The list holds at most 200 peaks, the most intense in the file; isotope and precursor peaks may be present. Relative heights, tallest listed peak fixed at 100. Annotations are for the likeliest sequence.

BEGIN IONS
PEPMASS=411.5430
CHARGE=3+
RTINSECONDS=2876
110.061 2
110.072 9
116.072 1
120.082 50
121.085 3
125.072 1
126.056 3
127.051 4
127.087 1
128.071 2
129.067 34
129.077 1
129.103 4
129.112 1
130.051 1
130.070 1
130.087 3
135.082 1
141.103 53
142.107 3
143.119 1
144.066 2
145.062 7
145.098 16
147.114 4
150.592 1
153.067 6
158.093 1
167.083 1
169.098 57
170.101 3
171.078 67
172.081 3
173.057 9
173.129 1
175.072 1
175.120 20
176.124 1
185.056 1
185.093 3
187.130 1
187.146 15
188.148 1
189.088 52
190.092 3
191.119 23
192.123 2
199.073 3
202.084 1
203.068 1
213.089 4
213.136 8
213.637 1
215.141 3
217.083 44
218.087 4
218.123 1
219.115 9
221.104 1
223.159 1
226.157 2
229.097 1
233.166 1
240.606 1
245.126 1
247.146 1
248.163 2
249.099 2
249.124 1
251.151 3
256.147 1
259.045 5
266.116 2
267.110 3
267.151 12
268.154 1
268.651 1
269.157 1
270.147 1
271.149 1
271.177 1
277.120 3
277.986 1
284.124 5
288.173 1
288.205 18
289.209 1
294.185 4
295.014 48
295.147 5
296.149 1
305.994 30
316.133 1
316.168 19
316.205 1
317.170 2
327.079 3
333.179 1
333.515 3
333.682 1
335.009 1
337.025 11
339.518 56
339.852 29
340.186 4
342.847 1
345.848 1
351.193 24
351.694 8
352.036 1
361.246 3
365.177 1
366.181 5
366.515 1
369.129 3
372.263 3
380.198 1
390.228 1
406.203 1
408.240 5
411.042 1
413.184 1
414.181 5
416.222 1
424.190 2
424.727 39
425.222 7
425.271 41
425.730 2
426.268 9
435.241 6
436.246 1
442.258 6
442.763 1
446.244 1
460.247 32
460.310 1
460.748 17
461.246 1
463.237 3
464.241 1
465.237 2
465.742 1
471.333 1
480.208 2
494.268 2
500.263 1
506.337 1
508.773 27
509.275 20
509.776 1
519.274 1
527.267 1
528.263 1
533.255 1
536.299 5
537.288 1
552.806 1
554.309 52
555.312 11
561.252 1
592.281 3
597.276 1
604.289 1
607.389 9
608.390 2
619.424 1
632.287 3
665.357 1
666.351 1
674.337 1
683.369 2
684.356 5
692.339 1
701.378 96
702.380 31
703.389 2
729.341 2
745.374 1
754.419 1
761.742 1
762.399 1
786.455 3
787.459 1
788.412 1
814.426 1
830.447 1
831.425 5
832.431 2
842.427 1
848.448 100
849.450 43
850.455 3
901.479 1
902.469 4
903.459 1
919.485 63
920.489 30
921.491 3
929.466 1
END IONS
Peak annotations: 175.120 (y1), 288.205 (y2), 213.136 (y3(2+)), 554.309 (y4), 701.378 (y5), 351.193 (y5(2+)), 848.448 (y6), 424.727 (y6(2+)), 919.485 (y7), 460.247 (y7(2+)), 508.773 (y8(2+)), 339.518 (y8(3+)), 217.083 (b2), 158.093 (y1-17), 271.177 (y2-17), 408.240 (y3-17), 536.299 (y4-18), 268.651 (y4-18(2+)), 683.369 (y5-18), 684.356 (y5-17), 831.425 (y6-17), 901.479 (y7-18), 500.263 (y8-17(2+)), 199.073 (b2-18), 189.088 (a2), 141.103 (internal PA-28), 169.098 (internal PA), 185.093 (internal DP-28), 191.119 (internal AF-28), 213.089 (internal DP), 219.115 (internal AF), 223.159 (internal HL-28), 249.099 (internal EH-18), 249.124 (internal FE-28), 251.151 (internal HL), 267.110 (internal EH), 267.151 (internal FF-28), 277.120 (internal FE), 284.124 (internal DPA), 295.147 (internal FF), 316.168 (internal PAF), 366.181 (internal AFF), 380.198 (internal EHL), 414.181 (internal FEH), 424.190 (internal FFE), 463.237 (internal PAFF), 527.267 (internal FEHL), 561.252 (internal FFEH), 592.281 (internal PAFFE), 729.341 (internal PAFFEH), 110.072 (H immonium), 120.082 (F immonium), 121.085 (F immonium M+1), 142.107 (internal PA-28 M+1), 170.101 (internal PA M+1), 176.124 (y1 M+1), 190.092 (a2 M+1), 192.123 (internal AF-28 M+1), 213.637 (y3(2+) M+1), 218.087 (b2 M+1), 268.154 (internal FF-28 M+1), 289.209 (y2 M+1), 296.149 (internal FF M+1), 317.170 (internal PAF M+1), 339.852 (y8(3+) M+1), 340.186 (y8(3+) M+2), 351.694 (y5(2+) M+1), 460.748 (y7(2+) M+1), 461.246 (y7(2+) M+2), 464.241 (internal PAFF M+1), 509.275 (y8(2+) M+1), 509.776 (y8(2+) M+2), 555.312 (y4 M+1), 702.380 (y5 M+1), 703.389 (y5 M+2), 832.431 (y6-17 M+1), 849.450 (y6 M+1), 850.455 (y6 M+2), 920.489 (y7 M+1), 921.491 (y7 M+2)
Candidates, best first:
1. TDPAFFEHLR (very strong)
Mods: none
Calculated mass: 1231.5986 Da
Error: +7.0 ppm
Protein match: Nicotinate phosphoribosyltransferase (NAPRT, Q6XQN6)
Protein positions: 88-97
Taxon: Homo sapiens
Precursor neutral mass: 1231.607 Da

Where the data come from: The sample originates from Homo sapiens. Fragmentation was carried out by HCD.